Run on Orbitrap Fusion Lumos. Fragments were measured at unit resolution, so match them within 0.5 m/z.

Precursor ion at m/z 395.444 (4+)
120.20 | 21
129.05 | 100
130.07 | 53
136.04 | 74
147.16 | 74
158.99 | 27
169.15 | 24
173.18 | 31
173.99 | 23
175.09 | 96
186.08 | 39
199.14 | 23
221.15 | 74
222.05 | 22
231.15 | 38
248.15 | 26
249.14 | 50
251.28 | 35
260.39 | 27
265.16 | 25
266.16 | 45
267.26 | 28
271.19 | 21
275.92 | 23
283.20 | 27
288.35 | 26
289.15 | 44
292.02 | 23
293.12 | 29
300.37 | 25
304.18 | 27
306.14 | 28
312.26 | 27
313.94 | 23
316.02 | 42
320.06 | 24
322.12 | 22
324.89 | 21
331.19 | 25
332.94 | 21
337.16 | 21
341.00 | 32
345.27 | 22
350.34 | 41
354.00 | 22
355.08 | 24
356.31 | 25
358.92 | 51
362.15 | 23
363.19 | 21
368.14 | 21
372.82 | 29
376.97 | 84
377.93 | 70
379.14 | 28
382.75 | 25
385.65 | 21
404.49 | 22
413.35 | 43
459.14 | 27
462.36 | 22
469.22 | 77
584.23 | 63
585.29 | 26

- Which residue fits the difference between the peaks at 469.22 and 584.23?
  The interval measures 115.01 and matches aspartate (D), residue mass 115.03.

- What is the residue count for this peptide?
  13 amino acid residues.

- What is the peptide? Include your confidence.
  1) KHIM(+15.99)GQNVADYMR [0.99]

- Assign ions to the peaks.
  immonium Y: 136.04
y1: 175.09
b2-18: 248.15
b2: 266.16
y2: 306.14
b6^2+: 356.31
b7^2+: 413.35
y3: 469.22
y4: 584.23
y4 isotope: 585.29